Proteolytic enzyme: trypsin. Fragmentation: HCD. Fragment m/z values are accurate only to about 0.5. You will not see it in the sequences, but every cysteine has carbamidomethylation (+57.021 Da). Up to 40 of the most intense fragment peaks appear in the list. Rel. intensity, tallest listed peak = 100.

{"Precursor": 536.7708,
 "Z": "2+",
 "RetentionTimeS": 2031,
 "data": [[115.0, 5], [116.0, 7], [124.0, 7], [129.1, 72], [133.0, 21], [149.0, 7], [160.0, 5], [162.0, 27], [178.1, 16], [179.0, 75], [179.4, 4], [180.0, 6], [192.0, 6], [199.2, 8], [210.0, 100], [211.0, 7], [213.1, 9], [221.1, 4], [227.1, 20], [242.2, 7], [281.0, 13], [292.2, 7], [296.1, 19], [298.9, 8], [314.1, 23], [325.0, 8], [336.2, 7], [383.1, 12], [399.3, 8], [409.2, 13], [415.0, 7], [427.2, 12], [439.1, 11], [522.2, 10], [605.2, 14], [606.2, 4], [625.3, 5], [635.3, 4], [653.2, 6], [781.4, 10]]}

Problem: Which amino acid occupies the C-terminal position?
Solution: C, cysteine.

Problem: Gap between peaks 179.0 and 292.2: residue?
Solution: Spacing 113.2 -> leucine or isoleucine (L/I), residue mass 113.1.

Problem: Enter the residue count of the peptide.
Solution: The peptide is 9 residues long.

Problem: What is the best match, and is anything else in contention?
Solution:
1) LKPEPDTLC: confident, 98%

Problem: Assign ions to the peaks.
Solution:
179.0  y1
292.2  y2
605.2  y5
242.2  b2
781.4  b7
606.2  y5 iso1